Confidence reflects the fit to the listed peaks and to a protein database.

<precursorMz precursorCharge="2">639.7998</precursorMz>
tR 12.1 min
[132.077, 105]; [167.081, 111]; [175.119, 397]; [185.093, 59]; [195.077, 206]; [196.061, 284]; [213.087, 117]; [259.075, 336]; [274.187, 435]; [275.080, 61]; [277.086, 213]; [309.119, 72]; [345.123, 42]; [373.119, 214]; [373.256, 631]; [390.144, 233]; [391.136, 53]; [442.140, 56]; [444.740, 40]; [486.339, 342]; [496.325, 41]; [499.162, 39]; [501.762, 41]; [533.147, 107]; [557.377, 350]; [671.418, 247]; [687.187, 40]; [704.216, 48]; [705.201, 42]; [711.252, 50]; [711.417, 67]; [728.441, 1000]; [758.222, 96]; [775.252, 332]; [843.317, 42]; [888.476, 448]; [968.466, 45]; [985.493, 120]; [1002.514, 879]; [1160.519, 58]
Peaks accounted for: 175.119: y1, 213.087: b2-CH4SO, 259.075: b2-H2O, 274.187: y2, 275.080: internal NC(cam), 277.086: b2, 373.119: b3-H2O, 373.256: y3, 444.740: y8^2+, 486.339: y4, 501.762: y9^2+, 533.147: b4-H2O, 557.377: y5, 671.418: y6, 704.216: b6-H2O, 705.201: b6-NH3, 711.417: y7-NH3, 728.441: y7, 775.252: b7-H2O, 888.476: y8, 985.493: y9-NH3, 1002.514: y9
Peptide call: EM(ox)NC(cam)GNAIVVR
Estimated probability: 99%
Modifications: oxidation on M2 and carbamidomethylation on C4
Molecular formula: C50H87N17O18S2
Mass error: -0.5 ppm
Share of listed intensity explained: 80%
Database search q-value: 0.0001
Order not fixed by the main ion series: E1-M2

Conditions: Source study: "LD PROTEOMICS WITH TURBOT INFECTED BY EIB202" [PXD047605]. Sample from Scophthalmus maximus. Liver homogenised in sucrose buffer, lipid droplets purified by ultracentrifugation and washing, proteins extracted; 4D label-free LC-MS/MS on Q Exactive HF. Sample details: material: liver lipid droplets; time: 48 hours post-injection; treatment: PBS injection (control). The digesting enzyme was trypsin. The instrument in this experiment was Q Exactive HF; ions were fragmented by HCD.